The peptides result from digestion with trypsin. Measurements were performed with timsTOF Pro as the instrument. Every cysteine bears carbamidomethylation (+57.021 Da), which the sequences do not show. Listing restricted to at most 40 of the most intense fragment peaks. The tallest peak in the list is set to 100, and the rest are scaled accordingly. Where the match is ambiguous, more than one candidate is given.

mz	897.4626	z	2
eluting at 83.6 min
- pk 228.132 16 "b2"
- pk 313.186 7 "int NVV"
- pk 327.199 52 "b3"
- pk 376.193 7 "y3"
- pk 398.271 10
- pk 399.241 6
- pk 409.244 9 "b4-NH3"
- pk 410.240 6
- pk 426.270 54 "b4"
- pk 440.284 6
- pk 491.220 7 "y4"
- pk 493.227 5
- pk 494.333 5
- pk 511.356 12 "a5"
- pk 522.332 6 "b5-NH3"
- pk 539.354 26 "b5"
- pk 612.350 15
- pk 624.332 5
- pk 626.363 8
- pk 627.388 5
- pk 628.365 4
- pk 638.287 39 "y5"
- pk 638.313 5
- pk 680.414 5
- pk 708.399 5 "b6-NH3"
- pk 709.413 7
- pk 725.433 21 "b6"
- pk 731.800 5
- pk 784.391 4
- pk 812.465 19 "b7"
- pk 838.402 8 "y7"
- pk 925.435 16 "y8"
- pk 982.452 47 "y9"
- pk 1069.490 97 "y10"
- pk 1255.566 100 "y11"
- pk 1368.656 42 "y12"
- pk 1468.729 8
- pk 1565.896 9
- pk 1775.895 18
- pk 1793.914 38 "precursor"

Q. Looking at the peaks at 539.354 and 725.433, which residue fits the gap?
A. The distance between the peaks is 186.079, which fits the residue mass of tryptophan (W), 186.079.

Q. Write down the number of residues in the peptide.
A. Residues: 16.

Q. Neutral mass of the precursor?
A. Mass (neutral) 1792.911 Da, computed as (m/z − 1.00728) × 2.

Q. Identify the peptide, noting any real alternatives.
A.
#1 INVVLWSGSSIFDNSR (99%)

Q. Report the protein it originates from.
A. Cerebellin-2 (LOC123727253, A0ABM3CYA5, Salmo salar), residues 199 to 214 (shared; other genes: 1).